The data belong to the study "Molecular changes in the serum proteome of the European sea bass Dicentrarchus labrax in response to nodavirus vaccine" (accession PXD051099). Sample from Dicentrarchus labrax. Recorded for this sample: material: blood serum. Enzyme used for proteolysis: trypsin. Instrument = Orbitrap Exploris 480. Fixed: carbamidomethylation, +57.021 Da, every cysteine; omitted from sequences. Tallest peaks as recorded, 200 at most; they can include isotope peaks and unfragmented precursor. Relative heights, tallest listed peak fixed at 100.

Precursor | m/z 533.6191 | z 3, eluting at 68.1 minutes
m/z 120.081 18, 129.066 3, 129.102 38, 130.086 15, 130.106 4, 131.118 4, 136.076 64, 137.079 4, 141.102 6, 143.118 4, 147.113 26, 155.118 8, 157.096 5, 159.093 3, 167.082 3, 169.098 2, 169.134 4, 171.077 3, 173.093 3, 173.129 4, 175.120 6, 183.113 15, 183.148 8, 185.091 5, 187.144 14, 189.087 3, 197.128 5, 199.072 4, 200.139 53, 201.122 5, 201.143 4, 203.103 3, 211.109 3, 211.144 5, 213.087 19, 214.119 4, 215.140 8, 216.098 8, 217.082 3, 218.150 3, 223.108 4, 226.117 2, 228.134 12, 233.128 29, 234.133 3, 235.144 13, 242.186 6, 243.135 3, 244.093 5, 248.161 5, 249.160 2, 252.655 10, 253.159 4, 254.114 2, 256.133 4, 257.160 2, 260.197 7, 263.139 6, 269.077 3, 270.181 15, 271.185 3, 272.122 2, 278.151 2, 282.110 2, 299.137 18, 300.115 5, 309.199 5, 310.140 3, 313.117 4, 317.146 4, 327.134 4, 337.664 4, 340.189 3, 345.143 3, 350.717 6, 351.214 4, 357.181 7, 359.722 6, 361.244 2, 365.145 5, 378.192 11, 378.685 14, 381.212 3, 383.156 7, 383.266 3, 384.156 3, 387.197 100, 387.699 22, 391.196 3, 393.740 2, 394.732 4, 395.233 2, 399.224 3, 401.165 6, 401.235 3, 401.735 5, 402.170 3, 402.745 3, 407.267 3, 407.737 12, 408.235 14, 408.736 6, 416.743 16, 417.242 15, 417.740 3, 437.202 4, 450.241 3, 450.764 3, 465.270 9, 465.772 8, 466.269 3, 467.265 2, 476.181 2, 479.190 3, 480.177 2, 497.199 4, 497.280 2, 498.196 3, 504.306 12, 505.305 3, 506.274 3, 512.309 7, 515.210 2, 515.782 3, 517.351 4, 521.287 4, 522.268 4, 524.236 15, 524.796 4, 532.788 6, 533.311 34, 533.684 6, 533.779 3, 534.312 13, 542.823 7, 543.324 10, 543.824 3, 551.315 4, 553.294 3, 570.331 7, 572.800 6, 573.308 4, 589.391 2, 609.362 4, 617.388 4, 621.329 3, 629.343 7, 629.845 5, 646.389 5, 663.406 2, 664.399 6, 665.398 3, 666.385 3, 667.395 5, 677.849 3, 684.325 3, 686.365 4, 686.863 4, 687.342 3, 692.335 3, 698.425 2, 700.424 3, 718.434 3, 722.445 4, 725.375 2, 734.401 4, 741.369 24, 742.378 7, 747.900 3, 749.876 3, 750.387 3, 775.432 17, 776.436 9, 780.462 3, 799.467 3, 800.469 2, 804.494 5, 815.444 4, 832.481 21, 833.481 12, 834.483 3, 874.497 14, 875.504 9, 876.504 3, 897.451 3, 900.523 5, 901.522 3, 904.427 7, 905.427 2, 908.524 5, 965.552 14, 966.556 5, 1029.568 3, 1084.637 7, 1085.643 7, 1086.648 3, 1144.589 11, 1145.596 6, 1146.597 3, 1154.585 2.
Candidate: NLNLDETTKYFLK
How sure: confident
Modifications: none
Calculated monoisotopic mass: 1597.8352 Da
Bonds covered: 11 of 12
From protein: ferroxidase (f5, A0A8C4P120)
Residues whose order the peaks leave open: N1-L2
Ions assigned: {"120.081": "imm(F)", "129.102": "y1-18", "130.086": "y1-17", "130.106": "y1-18 13C", "136.076": "imm(Y)", "137.079": "imm(Y) 13C", "147.113": "y1", "200.139": "a2", "201.143": "a2 13C", "211.109": "b2-17", "228.134": "b2", "242.186": "y2-18", "260.197": "y2", "407.267": "y3", "450.764": "y7^2", "570.331": "y4", "572.800": "y9^2", "629.343": "y10^2", "629.845": "y10^2 13C", "677.849": "y11-17^2", "686.365": "y11^2", "686.863": "y11^2 13C", "698.425": "y5", "734.401": "y12-17^2", "799.467": "y6", "800.469": "y6 13C", "900.523": "y7", "901.522": "y7 13C", "1029.568": "y8", "1144.589": "y9", "1145.596": "y9 13C", "1146.597": "y9 13C2"}